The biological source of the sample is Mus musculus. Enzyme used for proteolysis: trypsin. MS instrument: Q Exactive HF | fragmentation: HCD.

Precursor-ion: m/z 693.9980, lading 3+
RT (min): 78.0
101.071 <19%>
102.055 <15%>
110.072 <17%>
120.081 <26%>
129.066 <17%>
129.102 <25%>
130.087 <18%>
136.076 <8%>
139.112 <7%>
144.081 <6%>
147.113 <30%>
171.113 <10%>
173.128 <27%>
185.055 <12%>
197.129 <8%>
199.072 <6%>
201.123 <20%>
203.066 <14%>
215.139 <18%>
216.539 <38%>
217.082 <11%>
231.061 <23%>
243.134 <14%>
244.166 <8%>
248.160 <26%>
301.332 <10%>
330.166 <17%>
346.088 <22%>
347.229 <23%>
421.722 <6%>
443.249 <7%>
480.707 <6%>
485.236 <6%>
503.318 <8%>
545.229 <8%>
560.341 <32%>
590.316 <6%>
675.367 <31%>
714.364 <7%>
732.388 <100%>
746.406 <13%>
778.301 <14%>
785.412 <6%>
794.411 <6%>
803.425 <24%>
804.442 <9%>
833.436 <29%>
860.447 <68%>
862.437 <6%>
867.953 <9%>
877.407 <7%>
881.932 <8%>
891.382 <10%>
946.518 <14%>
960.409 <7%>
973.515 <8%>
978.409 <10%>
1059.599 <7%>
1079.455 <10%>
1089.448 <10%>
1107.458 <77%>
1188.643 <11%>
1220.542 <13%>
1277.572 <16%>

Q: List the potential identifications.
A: DDDFERISELGAGN[Deamidated]GGVVTK
Confidence: 99%

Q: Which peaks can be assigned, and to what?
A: y1 at 147.11 | y2 at 248.16 | y3 at 347.23 | y5 at 503.32 | y6 at 560.34 | y7 at 675.37 | y8 at 732.39 | y9 at 803.43 | y10 at 860.45 | y17²⁺ at 867.95 | b2 at 231.06 | b3 at 346.09 | b6 at 778.30 | b7 at 891.38 | b8 at 978.41 | b9 at 1107.46 | b10 at 1220.54 | b11 at 1277.57 | y1-H2O at 129.10 | y1-NH3 at 130.09 | y4-NH3²⁺ at 215.14 | y9-H2O at 785.41 | y10-H2O²⁺ at 421.72 | b8-H2O at 960.41 | b8-H2O²⁺ at 480.71 | b9-H2O at 1089.45 | b9-H2O²⁺ at 545.23 | a2 at 203.07 | int. GA-CO at 101.07 | int. GA at 129.07 | int. LG at 171.11 | int. IS-CO at 173.13 | int. SE-H2O at 199.07 | int. IS at 201.12 | int. SE at 217.08 | int. EL at 243.13 | int. ISE at 330.17 | int. ISEL at 443.25 | immonium E at 102.06 | immonium F at 120.08

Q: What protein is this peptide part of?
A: Dual specificity mitogen-activated protein kinase kinase 2 (Map2k2, Q63932), residues 69 to 88.

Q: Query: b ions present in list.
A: b2, b3, b6, b7, b8, b9, b10 and b11.

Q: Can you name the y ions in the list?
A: y1, y2, y3, y5, y6, y7, y8, y9, y10 and y17.

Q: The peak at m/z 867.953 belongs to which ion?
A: Peak at m/z 867.953, assigned y17²⁺: the last 17 residues (FERISELGAGNGGVVTK), charge 2+.